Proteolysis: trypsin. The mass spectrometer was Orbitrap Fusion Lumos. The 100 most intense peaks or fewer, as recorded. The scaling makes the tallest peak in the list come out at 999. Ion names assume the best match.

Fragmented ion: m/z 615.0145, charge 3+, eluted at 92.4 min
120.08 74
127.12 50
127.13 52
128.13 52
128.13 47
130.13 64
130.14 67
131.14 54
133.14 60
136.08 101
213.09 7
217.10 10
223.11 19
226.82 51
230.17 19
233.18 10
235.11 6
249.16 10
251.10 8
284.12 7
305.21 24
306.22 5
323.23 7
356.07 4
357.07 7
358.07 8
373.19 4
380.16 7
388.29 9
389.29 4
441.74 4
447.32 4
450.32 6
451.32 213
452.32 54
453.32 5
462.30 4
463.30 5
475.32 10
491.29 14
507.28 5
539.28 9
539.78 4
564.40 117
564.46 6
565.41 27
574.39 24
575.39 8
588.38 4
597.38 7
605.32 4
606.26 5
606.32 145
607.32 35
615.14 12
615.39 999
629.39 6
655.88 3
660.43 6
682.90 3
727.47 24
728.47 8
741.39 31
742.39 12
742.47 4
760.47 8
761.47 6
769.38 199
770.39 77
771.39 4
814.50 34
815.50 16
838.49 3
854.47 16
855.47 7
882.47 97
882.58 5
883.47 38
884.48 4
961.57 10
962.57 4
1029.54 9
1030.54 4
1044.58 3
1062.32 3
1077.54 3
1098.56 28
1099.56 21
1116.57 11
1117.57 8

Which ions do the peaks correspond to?
y1 +K(+304.21) 451.32; y2 +I 564.40; y3 +Y 727.47; y4 +S 814.50; y5 +F 961.57; b1 +(+304.21)-W 491.29; b2 +D 606.32; b3 +Y 769.38; b4 +I 882.47; b5 +F 1029.54; b6 +S 1116.57; b6-H2O 1098.56; a1 463.30; a3 741.39; a4 854.47; internal FS-H2O 217.10; internal SY-CO 223.11; internal FS 235.11; internal SY 251.10; F immonium 120.08; Y immonium 136.08; cleaved tag 305.21; reporter 127.12; reporter 127.13; reporter 128.13; reporter 128.13; reporter 130.13; reporter 130.14; reporter 131.14; reporter 133.14; cleaved tag iso1 306.22; y1 iso1 452.32; y1 iso2 453.32; y2 iso1 565.41; b2 iso1 607.32; y3 iso1 728.47; a3 iso1 742.39; b3 iso1 770.39; b3 iso2 771.39; y4 iso1 815.50; a4 iso1 855.47; b4 iso1 883.47; b4 iso2 884.48; y5 iso1 962.57; b5 iso1 1030.54; b6-H2O iso1 1099.56; b6 iso1 1117.57

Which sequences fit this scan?
(+304.21)-WDYIFSYIK(+304.21) [0.99]

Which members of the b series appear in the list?
b1, b2, b3, b4, b5 and b6.

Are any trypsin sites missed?
Count: 0.

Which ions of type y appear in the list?
y1, y2, y3, y4 and y5.